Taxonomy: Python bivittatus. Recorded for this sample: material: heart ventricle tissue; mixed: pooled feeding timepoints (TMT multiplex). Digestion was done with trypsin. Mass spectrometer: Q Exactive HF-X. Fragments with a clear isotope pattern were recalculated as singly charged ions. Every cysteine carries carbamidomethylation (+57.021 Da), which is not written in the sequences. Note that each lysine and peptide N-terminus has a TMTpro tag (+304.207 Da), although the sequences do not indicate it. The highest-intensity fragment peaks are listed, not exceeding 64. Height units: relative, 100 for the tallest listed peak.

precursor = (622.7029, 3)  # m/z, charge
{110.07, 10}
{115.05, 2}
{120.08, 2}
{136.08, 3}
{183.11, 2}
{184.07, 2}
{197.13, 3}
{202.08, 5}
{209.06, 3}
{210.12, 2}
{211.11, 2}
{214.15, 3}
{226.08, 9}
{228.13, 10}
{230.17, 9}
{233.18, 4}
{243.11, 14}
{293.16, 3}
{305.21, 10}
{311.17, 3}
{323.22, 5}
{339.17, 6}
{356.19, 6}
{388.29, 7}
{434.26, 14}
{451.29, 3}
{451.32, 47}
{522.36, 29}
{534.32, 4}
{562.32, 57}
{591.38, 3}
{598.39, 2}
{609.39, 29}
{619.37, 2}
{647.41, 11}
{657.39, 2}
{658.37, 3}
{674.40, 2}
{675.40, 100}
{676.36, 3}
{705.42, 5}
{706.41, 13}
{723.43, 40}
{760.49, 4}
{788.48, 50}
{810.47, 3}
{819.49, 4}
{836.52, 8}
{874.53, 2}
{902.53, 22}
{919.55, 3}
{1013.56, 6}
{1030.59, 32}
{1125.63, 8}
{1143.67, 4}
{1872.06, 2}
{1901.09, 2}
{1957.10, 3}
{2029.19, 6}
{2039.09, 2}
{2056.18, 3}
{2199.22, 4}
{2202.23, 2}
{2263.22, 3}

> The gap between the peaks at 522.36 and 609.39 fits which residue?
For a gap of 87.03, the match is serine (S), with residue mass 87.03.

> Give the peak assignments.
184.07 [NS-18 internal]; 202.08 [NS internal]; 228.13 [LN internal]; 243.11 [NQ internal]; 305.21 [tag ion]; 356.19 [LNQ internal]; 434.26 [b1]; 451.32 [y1]; 522.36 [y2]; 534.32 [a2]; 562.32 [b2]; 591.38 [y3-18]; 609.39 [y3]; 647.41 [a3]; 657.39 [b3-18]; 658.37 [b3-17]; 675.40 [b3]; 705.42 [y4-18]; 706.41 [y4-17]; 723.43 [y4]; 760.49 [a4]; 788.48 [b4]; 819.49 [y5-17]; 836.52 [y5]; 874.53 [a5]; 902.53 [b5]; 1013.56 [b6-17]; 1030.59 [b6]; 1143.67 [b7]

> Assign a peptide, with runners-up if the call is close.
EQLLNQLNSAK
Confidence: very high, 99%
Alternative assignments: -